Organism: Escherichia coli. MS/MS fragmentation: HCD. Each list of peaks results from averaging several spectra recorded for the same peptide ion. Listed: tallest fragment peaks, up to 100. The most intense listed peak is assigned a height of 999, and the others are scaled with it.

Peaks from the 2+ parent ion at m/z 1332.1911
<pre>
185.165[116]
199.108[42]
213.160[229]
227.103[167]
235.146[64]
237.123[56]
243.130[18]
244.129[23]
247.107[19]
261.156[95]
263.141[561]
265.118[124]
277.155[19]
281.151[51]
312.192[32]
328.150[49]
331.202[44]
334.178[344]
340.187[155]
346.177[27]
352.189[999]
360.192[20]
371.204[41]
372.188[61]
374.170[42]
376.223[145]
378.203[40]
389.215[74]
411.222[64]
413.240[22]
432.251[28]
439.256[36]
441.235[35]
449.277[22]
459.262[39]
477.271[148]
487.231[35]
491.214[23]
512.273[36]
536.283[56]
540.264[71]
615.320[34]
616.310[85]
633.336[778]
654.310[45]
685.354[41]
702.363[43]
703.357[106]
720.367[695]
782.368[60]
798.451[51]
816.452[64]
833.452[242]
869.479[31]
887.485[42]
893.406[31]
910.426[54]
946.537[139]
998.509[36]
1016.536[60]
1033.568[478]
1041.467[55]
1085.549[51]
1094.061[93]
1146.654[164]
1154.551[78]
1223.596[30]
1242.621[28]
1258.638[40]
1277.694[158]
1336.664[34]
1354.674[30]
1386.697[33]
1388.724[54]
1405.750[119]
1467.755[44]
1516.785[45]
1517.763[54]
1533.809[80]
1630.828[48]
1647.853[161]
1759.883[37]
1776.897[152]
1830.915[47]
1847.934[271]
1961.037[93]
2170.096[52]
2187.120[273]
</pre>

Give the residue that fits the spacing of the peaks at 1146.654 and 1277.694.
Taking the difference yields 131.040, in agreement with methionine (M), residue mass 131.040.

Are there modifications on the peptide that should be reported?
The answer is no.

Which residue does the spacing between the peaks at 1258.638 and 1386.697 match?
The gap equals 128.059 and corresponds to glutamine (Q), which has a residue mass of 128.059.

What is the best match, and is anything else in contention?
VLYTPEIAENQQMISLLSPFQNK
Probability: 0.99

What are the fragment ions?
261.156 [y2]; 389.215 [y3]; 536.283 [y4]; 633.336 [y5]; 720.367 [y6]; 833.452 [y7]; 946.537 [y8]; 1033.568 [y9]; 1146.654 [y10]; 1277.694 [y11]; 1405.750 [y12]; 1533.809 [y13]; 1647.853 [y14]; 1776.897 [y15]; 1847.934 [y16]; 2187.120 [y19]; 1094.061 [y19^2]; 213.160 [b2]; 376.223 [b3]; 477.271 [b4]; 816.452 [b7]; 887.485 [b8]; 1016.536 [b9]; 1258.638 [b11]; 1386.697 [b12]; 1630.828 [b14]; 244.129 [y2-NH3]; 371.204 [y3-H2O]; 372.188 [y3-NH3]; 616.310 [y5-NH3]; 702.363 [y6-H2O]; 1388.724 [y12-NH3]; 1516.785 [y13-NH3]; 1759.883 [y15-NH3]; 2170.096 [y19-NH3]; 1085.549 [y19-NH3^2]; 459.262 [b4-H2O]; 685.354 [b6-H2O]; 869.479 [b8-H2O]; 185.165 [a2]; 449.277 [a4]; 199.108 [int TP]; 227.103 [int PE]; 237.123 [int YT-CO]; 243.130 [int EI]; 247.107 [int YT-H2O]; 265.118 [int YT]; 277.155 [int LY]; 328.150 [int TPE]; 340.187 [int PEI]; 360.192 [int LYT-H2O]; 378.203 [int LYT]; 411.222 [int PEIA]; 441.235 [int TPEI]; 487.231 [int PFQN]; 491.214 [int YTPE]; 540.264 [int PEIAE]; 654.310 [int PEIAEN]

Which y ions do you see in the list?
y2, y3, y4, y5, y6, y7, y8, y9, y10, y11, y12, y13, y14, y15, y16 and y19.